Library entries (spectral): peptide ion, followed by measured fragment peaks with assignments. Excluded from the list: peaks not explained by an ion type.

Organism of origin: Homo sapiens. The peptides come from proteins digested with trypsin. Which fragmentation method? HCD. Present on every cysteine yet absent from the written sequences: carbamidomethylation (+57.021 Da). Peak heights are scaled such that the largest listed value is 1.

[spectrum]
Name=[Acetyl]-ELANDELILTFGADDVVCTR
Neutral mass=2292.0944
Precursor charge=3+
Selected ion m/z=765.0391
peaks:
(120.081 0.50) = F immonium / (144.066 0.08) = a1 / (175.119 0.16) = y1 / (199.180 0.16) = internal-LI-CO / (221.129 0.30) = internal-TF-CO / (227.175 0.13) = internal-LI / (230.077 0.06) = internal-ND / (249.123 0.12) = internal-TF
(257.150 0.29) = a2 / (258.156 1.00) = y2-H2O / (267.133 0.14) = b2-H2O / (285.144 0.13) = b2 / (306.144 0.08) = internal-TFG / (338.169 0.08) = b3-H2O / (356.180 0.13) = b3 / (358.160 0.10) = internal-DEL
(359.119 0.15) = internal-NDE / (430.154 0.13) = internal-ANDE / (436.195 0.10) = y3 / (471.242 0.05) = internal-DELI / (472.201 0.12) = internal-NDEL / (535.262 0.23) = y4 / (567.234 0.11) = b5-H2O / (585.245 0.12) = b5
(616.323 0.05) = y5-H2O / (634.326 0.13) = y5 / (696.274 0.08) = b6-H2O / (714.294 0.50) = b6 / (749.361 0.19) = y6 / (781.887 0.06) = y14-NH3++ / (827.364 0.16) = b7 / (864.372 0.12) = y7
(974.419 0.09) = y9-H2O / (992.446 0.61) = y9 / (1240.559 0.22) = y11
Match probability: 99%

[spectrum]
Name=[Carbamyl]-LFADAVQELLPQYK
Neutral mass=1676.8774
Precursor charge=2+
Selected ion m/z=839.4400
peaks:
(120.080 0.23) = F immonium / (129.102 0.10) = a1 / (130.086 0.03) = y1-NH3 / (136.075 0.05) = Y immonium / (147.112 0.06) = y1 / (157.096 0.11) = b1 / (191.117 0.01) = internal-FA-CO / (198.123 0.01) = internal-PQ-CO
(215.138 0.05) = internal-EL-CO / (219.112 0.02) = internal-FA / (226.117 0.18) = internal-PQ / (228.133 0.03) = internal-VQ / (243.133 0.03) = internal-EL / (258.106 0.06) = internal-QE / (286.138 0.03) = internal-DAV / (299.170 0.01) = internal-AVQ
(304.164 0.22) = b2 / (310.174 0.17) = y2 / (334.138 0.18) = internal-FAD / (339.201 0.03) = internal-LPQ / (357.176 0.04) = internal-VQE / (371.192 0.05) = internal-QEL / (375.199 0.09) = b3 / (389.179 0.09) = internal-PQY
(405.175 0.08) = internal-FADA / (420.221 0.03) = y3-H2O / (421.206 0.03) = y3-NH3 / (428.213 0.01) = internal-AVQE / (438.231 0.02) = y3 / (490.226 0.23) = b4 / (518.263 0.03) = y4-NH3 / (535.285 1.00) = y4
(561.264 0.30) = b5 / (648.369 0.14) = y5 / (660.330 0.15) = b6 / (761.453 0.04) = y6 / (872.473 0.01) = y7-H2O / (873.466 0.03) = y7-NH3 / (890.502 0.07) = y7 / (917.432 0.13) = b8
(1001.522 0.08) = y8-NH3 / (1018.554 0.11) = y8 / (1117.616 0.08) = y9 / (1188.660 0.05) = y10 / (1303.690 0.07) = y11 / (1374.732 0.04) = y12
Match probability: 99%